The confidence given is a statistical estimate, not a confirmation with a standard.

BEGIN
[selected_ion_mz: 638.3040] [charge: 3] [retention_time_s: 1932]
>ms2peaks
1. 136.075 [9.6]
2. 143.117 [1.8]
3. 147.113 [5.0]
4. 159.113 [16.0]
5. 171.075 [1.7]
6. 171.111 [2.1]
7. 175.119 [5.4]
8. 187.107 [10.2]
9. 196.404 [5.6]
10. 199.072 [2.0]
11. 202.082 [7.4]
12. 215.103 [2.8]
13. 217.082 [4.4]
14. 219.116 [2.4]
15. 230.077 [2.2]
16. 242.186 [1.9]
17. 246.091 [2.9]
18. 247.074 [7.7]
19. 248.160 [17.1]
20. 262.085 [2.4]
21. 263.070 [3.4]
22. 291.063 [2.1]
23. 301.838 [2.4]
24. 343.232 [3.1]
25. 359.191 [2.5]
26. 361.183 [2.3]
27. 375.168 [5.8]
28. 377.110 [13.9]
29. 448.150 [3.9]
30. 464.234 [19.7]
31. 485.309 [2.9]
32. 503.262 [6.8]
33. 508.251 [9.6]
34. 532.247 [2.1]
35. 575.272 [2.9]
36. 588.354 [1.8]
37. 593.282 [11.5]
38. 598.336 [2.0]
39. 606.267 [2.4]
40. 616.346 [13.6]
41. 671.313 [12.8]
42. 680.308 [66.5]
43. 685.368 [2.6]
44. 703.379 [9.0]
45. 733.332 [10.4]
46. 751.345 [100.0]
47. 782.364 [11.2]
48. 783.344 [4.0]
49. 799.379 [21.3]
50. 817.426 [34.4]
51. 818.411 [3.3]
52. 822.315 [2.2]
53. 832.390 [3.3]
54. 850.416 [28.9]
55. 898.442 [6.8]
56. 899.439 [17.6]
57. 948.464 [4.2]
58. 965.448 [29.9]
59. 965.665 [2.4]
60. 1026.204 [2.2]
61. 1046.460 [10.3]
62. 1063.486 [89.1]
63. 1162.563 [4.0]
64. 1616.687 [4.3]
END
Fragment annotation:
* 147.113 = y1
* 248.160 = y2
* 464.234 = y4
* 593.282 = y5
* 680.308 = y6
* 751.345 = y7
* 850.416 = y8
* 965.448 = y9
* 242.186 = b2
* 343.232 = b3
* 503.262 = b4
* 616.346 = b5
* 703.379 = b6
* 817.426 = b7
* 948.464 = b8
* 1063.486 = b9
* 532.247 = b9^2+
* 1162.563 = b10
* 359.191 = y3-18
* 575.272 = y5-18
* 733.332 = y7-18
* 598.336 = b5-18
* 685.368 = b6-18
* 1046.460 = b9-17
* 588.354 = a5
* 143.117 = internal VA-28
* 171.111 = internal VA
* 187.107 = internal DV-28
* 199.072 = internal SE-18
* 202.082 = internal SN
* 215.103 = internal DV
* 217.082 = internal SE
* 246.091 = internal NM
* 247.074 = internal MD
* 262.085 = internal TC(cam)
* 375.168 = internal LTC(cam)
* 448.150 = internal SNMD
Best match: KLTC(cam)LSNMDVASESETK - secure, 99%
PTMs: carbamidomethylation on C4; Cleavages seen: 14 of 16; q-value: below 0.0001; Protein: Aminopeptidase (SMACR_00380, A0A8S8ZP02)
Probable co-eluting peptide: NDM(ox)VQYFGER, charge 2, m/z 637.78; its peaks: y1 175.119, b2 230.077, y3 361.183, b3 377.110, y4 508.251, y5 671.313, y7 898.442

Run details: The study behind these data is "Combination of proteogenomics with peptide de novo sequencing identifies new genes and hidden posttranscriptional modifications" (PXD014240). Organism of origin: Sordaria macrospora. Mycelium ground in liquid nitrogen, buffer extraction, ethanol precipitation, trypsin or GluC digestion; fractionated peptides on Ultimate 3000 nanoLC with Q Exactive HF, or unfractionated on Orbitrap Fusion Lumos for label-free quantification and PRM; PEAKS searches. The proteins were cleaved with trypsin.